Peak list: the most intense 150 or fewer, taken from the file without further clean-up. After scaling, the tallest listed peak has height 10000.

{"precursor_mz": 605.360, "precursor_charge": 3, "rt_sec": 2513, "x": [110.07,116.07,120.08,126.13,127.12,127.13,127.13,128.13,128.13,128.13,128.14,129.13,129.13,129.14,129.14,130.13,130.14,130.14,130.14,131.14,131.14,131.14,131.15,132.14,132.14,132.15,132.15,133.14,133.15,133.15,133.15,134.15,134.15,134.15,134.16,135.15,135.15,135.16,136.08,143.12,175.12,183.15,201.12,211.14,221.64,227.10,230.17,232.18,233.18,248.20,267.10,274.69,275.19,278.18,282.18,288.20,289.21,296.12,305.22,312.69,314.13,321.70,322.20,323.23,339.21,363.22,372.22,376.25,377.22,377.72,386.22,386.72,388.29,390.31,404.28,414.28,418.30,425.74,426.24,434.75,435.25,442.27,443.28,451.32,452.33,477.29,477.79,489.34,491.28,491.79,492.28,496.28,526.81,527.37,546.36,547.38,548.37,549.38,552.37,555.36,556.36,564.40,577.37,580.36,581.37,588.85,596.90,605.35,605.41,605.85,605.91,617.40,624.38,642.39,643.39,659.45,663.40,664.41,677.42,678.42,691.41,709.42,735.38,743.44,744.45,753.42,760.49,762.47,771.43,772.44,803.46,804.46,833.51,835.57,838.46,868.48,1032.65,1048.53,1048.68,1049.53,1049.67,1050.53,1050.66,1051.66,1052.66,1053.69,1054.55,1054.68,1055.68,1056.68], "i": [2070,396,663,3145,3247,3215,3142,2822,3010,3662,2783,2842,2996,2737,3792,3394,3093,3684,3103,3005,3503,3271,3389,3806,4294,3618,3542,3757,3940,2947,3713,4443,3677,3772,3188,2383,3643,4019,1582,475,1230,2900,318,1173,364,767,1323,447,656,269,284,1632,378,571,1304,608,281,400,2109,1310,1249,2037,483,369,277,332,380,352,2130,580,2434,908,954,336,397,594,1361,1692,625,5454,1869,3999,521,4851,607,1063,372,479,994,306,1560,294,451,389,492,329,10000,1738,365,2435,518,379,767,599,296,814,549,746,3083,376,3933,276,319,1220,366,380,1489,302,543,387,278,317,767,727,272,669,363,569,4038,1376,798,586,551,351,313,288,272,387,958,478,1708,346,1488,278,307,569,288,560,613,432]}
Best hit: [+304.2071]-HLSEPIAVDPK[+304.2071] (prob. 0.99)
Modifications: a TMTpro tag on the N-terminus and a TMTpro tag on K11 | Monoisotopic mass: 1813.0595 Da | Cleavages seen: 10 of 10 | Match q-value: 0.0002 | Measured neutral mass: 1813.058 Da | Residues the ladder does not order: none
Matched peaks: 110.07 imm H; 126.13 tag reporter; 127.12 tag reporter; 127.13 tag reporter; 127.13 tag reporter; 128.13 tag reporter; 128.13 tag reporter; 128.13 tag reporter; 128.14 tag reporter; 129.13 tag reporter; 129.13 tag reporter; 129.14 tag reporter; 129.14 tag reporter; 130.13 tag reporter; 130.14 tag reporter; 130.14 tag reporter; 130.14 tag reporter; 131.14 tag reporter; 131.14 tag reporter; 131.14 tag reporter; 131.15 tag reporter; 132.14 tag reporter; 132.14 tag reporter; 132.15 tag reporter; 132.15 tag reporter; 133.14 tag reporter; 133.15 tag reporter; 133.15 tag reporter; 133.15 tag reporter; 134.15 tag reporter; 134.15 tag reporter; 134.15 tag reporter; 134.16 tag reporter; 135.15 tag reporter; 135.15 tag reporter; 135.16 tag reporter; 183.15 internal-PI-CO; 201.12 internal-LS; 211.14 internal-PI; 221.64 b1++; 227.10 internal-EP; 274.69 y2++; 275.19 y2++ isotope; 278.18 b2++; 282.18 internal-PIA; 296.12 internal-SEP-H2O; 305.22 intact tag; 312.69 b3-H2O++; 314.13 internal-SEP; 321.70 b3++; 322.20 b3++ isotope; 377.22 b4-H2O++; 377.72 b4-H2O++ isotope; 386.22 b4++; 386.72 b4++ isotope; 414.28 a1; 425.74 b5-H2O++; 426.24 b5-H2O++ isotope; 434.75 b5++; 435.25 b5++ isotope; 442.27 b1; 443.28 b1 isotope; 451.32 y1; 452.33 y1 isotope; 491.28 b6++; 491.79 b6++ isotope; 496.28 internal-PIAVD; 526.81 b7++; 527.37 a2; 548.37 y2; 549.38 y2 isotope; 555.36 b2; 556.36 b2 isotope; 624.38 b3-H2O; 642.39 b3; 643.39 b3 isotope; 663.40 y3; 664.41 y3 isotope; 743.44 a4; 753.42 b4-H2O; 762.47 y4; 771.43 b4; 772.44 b4 isotope; 833.51 y5; 868.48 b5

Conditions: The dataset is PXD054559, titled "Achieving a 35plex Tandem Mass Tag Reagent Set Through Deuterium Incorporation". The material is from Homo sapiens. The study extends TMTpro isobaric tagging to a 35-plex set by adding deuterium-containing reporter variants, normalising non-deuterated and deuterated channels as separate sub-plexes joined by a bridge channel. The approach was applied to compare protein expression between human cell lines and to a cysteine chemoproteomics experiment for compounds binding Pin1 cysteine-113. Conditions of this sample: material: cells. Digestion: trypsin. Fragmentation mode: HCD.